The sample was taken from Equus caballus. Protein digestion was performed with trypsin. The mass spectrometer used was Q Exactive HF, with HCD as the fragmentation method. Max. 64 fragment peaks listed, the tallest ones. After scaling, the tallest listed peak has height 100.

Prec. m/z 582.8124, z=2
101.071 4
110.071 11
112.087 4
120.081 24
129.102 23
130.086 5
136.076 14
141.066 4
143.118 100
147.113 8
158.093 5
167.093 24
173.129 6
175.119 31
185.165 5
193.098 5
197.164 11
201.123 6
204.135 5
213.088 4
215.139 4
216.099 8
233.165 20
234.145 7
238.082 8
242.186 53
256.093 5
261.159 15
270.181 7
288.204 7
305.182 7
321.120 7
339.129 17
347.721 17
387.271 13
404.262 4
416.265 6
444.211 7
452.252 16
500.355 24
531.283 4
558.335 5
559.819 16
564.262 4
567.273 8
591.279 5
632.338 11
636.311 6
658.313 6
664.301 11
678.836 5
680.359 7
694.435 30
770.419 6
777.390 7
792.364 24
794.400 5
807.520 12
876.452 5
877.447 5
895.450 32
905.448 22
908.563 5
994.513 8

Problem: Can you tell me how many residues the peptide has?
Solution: 10 residues.

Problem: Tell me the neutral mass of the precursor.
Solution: 1163.610 Da, the result of (m/z minus 1.00728) times 2.

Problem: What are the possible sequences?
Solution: [+57.0215]-LVTNLDFASK - good, 85%

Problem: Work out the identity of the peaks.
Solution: 120.08 -> imm(F), 129.10 -> y1-H2O, 130.09 -> y1-NH3, 143.12 -> a1, 147.11 -> y1, 234.15 -> y2, 242.19 -> a2, 270.18 -> b2, 305.18 -> y3, 444.21 -> internal-TNLD, 452.25 -> y4, 567.27 -> y5, 680.36 -> y6, 794.40 -> y7, 877.45 -> y8-H2O, 895.45 -> y8, 994.51 -> y9